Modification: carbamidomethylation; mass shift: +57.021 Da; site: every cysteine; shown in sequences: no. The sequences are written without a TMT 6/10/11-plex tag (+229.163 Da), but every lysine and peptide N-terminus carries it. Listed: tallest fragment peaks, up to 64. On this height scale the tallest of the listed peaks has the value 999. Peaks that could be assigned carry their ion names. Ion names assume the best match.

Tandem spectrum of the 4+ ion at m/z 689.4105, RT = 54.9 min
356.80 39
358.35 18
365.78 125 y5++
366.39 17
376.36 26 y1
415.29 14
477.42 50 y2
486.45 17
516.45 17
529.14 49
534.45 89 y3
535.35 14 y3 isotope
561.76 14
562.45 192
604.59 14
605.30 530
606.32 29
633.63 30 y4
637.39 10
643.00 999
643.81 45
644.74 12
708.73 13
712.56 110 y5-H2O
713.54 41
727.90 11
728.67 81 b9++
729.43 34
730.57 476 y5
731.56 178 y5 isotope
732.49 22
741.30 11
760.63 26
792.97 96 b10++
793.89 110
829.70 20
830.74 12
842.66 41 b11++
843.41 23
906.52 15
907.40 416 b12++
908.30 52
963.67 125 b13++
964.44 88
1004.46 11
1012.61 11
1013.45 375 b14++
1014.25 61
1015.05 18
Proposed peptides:
#1 KQELEAQGIEVEIVPVGTK (99%)
Calculated monoisotopic mass: 2753.6147 Da | Error: -0.7 ppm | Intensity explained: 46% | Cleavages seen: 10 of 18 | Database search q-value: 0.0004 | Protein: ATP synthase gamma chain, chloroplastic (PECAL_2P14720, A0A8J2SDI0) | Residues: 135-153 | Species: Pelagomonas calceolata | Precursor neutral mass: 2753.613 Da

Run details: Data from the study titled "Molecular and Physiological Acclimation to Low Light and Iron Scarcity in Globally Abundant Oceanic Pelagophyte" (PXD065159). Origin (species): Pelagomonas calceolata. Recorded for this sample: strain: CCMP1756; material: cells; medium: Aquil synthetic seawater; mixed conditions: iron replete, deplete and resupply at high and low light, day and night, plus pooled reference; fraction: 9. Digest: trypsin. The peptide ions were fragmented by CID; the mass spectrometer was LTQ Orbitrap Velos. MS2 resolution: low (0.5 m/z tolerance).